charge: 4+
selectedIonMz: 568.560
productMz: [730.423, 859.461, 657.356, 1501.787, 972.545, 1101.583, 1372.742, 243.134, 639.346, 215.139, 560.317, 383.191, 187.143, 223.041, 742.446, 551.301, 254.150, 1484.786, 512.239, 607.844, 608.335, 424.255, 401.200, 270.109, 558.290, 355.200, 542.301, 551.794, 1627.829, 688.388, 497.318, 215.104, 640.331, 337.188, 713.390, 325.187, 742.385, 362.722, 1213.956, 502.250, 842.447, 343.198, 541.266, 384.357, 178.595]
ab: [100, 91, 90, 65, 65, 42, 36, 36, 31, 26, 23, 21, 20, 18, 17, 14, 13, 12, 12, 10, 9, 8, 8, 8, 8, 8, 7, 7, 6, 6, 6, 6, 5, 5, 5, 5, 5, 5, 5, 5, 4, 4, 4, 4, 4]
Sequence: VDKVNTIEGTLEIEGIQREK
Probability: 99%
Mods: none | Elemental formula: C97H167N27O35 | Share of listed intensity explained: 81% | Cleavages seen: 11 of 19 | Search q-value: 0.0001 | Protein: Large ribosomal subunit protein uL24 (rpl24p, A0A060HGH2) | Position in protein: 58-77 | Species: Nitrososphaera viennensis | Measured neutral mass: 2270.211 Da
Ions assigned: y6 at 730.423, y7 at 859.461, b6 at 657.356, y13 at 1501.787, y8 at 972.545, y9 at 1101.583, y12 at 1372.742, internal IE at 243.134, b6-H2O at 639.346, internal TI at 215.139, y4 at 560.317, internal TI-CO at 187.143, y9(2+) at 551.301, y13-NH3 at 1484.786, y10(2+) at 607.844, b4-H2O at 424.255, internal TIEG at 401.200, y4-H2O at 542.301, b2 at 215.104, b6-NH3 at 640.331, y6-NH3 at 713.390, b3-H2O at 325.187, y13-H2O(2+) at 742.385, y7-NH3 at 842.447, b3 at 343.198

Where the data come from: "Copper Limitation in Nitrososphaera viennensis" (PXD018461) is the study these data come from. Sample origin: Nitrososphaera viennensis EN76. Experimental condition: strain: EN76; material: cells; treatment: copper limitation (TETA chelator); time: 13 days; extract: TRIzol protein extract. Digestion of the proteins employed trypsin. Instrument used: Q Exactive Plus. Fragment peaks have been charge-reduced to 1+ wherever their charge could be determined.